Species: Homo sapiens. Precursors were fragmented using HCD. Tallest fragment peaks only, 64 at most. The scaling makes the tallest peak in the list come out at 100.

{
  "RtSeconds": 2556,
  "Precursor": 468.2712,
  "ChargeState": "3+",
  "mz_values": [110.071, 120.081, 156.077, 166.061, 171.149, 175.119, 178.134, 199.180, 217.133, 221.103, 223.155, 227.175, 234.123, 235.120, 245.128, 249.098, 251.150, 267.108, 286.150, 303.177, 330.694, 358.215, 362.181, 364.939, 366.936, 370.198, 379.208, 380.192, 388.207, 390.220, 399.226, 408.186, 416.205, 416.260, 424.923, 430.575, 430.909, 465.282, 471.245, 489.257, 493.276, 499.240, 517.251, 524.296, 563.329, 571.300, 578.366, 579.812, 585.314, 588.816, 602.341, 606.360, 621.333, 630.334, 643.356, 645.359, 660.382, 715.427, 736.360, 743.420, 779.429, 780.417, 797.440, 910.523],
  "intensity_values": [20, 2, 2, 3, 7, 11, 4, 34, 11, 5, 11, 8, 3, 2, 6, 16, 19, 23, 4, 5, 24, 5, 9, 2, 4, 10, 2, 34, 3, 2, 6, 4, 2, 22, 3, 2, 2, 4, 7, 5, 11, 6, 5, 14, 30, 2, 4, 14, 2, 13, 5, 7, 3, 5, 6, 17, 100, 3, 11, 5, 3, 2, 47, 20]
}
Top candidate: LLEHLHPFLQR [near certain, 99%]
Modified residues: none | Formula: C66H103N19O15 | Calculated mass: 1401.7881 Da | Error: +2.6 ppm | Bond coverage: 10 of 10 | Species: Homo sapiens
Annotated peaks: 660.382 (y5+), 797.440 (y6+), 199.180 (a2+), 380.192 (internal LEH), 563.329 (y4+), 330.694 (y5++), 267.108 (internal EH), 416.260 (y3+), 110.071 (Imm-H), 910.523 (y7+), 251.150 (internal HL), 645.359 (y10++), 249.098 (internal EH-H2O), 579.812 (y9-H2O++), 524.296 (y8++), 588.816 (y9++), 175.119 (y1+), 217.133 (internal PF-CO), 493.276 (b4+), 223.155 (internal HL-CO), 362.181 (internal LEH-H2O), 227.175 (b2+), 606.360 (b5+), 399.226 (y6++), 245.128 (internal PF), 643.356 (y5-NH3+), 743.420 (b6+), 517.251 (internal EHLH), 303.177 (y2+), 358.215 (internal PFL), 465.282 (a4+), 578.366 (a5+), 286.150 (y2-NH3+), 715.427 (a6+), 388.207 (internal HLH), 120.081 (Imm-F), 780.417 (y6-NH3+), 235.120 (internal HP), 430.909 (y10+++ isotope), 430.575 (y10+++)